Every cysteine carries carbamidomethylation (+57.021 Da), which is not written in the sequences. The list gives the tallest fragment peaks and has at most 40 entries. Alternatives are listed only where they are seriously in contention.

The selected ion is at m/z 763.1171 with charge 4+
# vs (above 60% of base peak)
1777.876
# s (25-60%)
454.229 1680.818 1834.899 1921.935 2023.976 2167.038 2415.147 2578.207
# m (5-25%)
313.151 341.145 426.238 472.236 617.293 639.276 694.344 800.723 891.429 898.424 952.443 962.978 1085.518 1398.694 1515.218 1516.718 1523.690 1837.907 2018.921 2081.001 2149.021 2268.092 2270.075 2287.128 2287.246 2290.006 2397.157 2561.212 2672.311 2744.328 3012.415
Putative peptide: ESAAIYFTSGTSGPPK(+86.04)MAEHSHCSLGIK
Certainty: very low
Precursor neutral mass: 3048.439 Da
Marked peaks: 1777.876 -> y15; 1834.899 -> y16; 1921.935 -> y17; 2167.038 -> y20; 2268.092 -> y21; 2415.147 -> y22; 2578.207 -> y23; 472.236 -> b5; 1680.818 -> b16; 2397.157 -> y22-H2O; 2561.212 -> y23-NH3; 2744.328 -> y25-H2O; 341.145 -> b4-H2O; 454.229 -> b5-H2O; 617.293 -> b6-H2O; 952.443 -> b9-H2O

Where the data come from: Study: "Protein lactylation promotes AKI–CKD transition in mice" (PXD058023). This one is from Mus musculus. The sample: material: kidney. The protease used was trypsin. The peptides were measured on timsTOF Pro. These are deconvoluted peaks, so an ion of higher charge, the precursor included, can appear at its 1+ m/z.